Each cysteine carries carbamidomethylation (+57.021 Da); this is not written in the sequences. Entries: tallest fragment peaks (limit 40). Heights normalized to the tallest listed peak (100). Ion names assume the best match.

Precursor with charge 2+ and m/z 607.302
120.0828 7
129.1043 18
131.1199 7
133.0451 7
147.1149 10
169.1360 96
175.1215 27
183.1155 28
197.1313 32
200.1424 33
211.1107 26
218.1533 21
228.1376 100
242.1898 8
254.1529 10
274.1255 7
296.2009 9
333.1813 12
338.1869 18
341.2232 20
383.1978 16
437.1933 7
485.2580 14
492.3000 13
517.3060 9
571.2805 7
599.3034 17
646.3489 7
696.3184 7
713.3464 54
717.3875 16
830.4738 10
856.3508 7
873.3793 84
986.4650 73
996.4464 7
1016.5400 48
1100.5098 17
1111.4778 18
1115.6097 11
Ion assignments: 175.1215: y1 | 338.1869: y2 | 485.2580: y3 | 599.3034: y4 | 713.3464: y5 | 873.3793: y6 | 437.1933: y6²⁺ | 986.4650: y7 | 1100.5098: y8 | 228.1376: b2 | 341.2232: b3 | 696.3184: y5-NH3 | 856.3508: y6-NH3 | 211.1107: b2-NH3 | 200.1424: a2 | 274.1255: internal LC | 120.0828: imm(F) | 133.0451: imm(C(cam))
Assignment: LNLCNNFYR
Confidence in the match: confident, 99%
Modifications: only the fixed ones; Share of listed intensity explained: 56%; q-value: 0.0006; Taxon: Brochothrix thermosphacta; Observed mass: 1212.589 Da; Residues the ladder does not order: none

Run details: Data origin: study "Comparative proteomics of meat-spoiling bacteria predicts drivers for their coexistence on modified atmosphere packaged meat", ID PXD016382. Experimental condition: material: bacterial cells; medium: meat simulation medium; time: exponential growth phase. Digest: trypsin. The fragmentation method was HCD, and the measurements were made on Q Exactive HF-X.